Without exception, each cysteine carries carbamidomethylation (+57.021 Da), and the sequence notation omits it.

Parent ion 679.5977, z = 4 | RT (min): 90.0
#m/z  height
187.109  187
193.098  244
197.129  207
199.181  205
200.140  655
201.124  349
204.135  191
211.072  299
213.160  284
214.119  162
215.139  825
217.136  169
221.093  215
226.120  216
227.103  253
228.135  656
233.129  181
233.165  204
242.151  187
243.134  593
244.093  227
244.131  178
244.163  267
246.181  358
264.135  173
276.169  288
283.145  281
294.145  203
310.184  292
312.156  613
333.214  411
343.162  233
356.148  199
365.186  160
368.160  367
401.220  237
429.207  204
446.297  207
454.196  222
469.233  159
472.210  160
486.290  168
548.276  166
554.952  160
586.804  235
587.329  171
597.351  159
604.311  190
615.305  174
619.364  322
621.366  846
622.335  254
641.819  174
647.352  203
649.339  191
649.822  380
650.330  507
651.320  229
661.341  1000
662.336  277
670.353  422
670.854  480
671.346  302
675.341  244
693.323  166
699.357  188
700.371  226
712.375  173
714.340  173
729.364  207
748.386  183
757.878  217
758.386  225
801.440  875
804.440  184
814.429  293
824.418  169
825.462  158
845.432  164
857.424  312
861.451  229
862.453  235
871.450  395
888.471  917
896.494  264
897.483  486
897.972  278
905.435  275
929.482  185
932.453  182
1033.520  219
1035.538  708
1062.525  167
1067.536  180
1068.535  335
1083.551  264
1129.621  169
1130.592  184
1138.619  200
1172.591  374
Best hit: [Acetyl]-ADKDKFQVNLDVQHFSPEEISVK
Match probability: 0.60
Other candidates: none of these, 0.40
Precursor neutral mass: 2714.362 Da
Peaks accounted for:
* 211.072 = b2-H2O
* 215.139 = y4-NH3 2+
* 246.181 = y2
* 333.214 = y3
* 343.162 = int NLD
* 356.148 = int PEE
* 365.186 = b6-H2O 2+
* 401.220 = y7 2+
* 429.207 = b7-H2O 2+
* 446.297 = y4
* 454.196 = b4-H2O
* 469.233 = int PEEI
* 472.210 = b4
* 586.804 = y10 2+
* 641.819 = y11-H2O 2+
* 649.822 = b11-H2O 2+
* 650.330 = b11-H2O 2+ 13C
* 671.346 = b17 3+
* 675.341 = prec-NH3 4+
* 699.357 = b12-H2O 2+
* 700.371 = y12 2+
* 714.340 = b18 3+
* 729.364 = b6-H2O
* 757.878 = y13 2+
* 758.386 = y13 2+ 13C
* 801.440 = y7
* 814.429 = y14 2+
* 857.424 = b7-H2O
* 862.453 = y15-H2O 2+
* 871.450 = y15 2+
* 888.471 = y8
* 905.435 = b15-H2O 2+
* 1035.538 = y9
* 1062.525 = b18-NH3 2+
* 1172.591 = y10

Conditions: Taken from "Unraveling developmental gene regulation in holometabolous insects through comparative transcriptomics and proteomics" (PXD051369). The material is from Bombyx mori. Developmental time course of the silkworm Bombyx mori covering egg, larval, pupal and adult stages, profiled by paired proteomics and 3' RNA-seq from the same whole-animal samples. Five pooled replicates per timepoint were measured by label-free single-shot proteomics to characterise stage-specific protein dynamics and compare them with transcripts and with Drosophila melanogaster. Recorded for this sample: material: whole animal; time: pupa, day 3 post-pupation; stage: pupa. For digestion, trypsin was used. Note that the data were acquired on Orbitrap Exploris 480 with HCD fragmentation.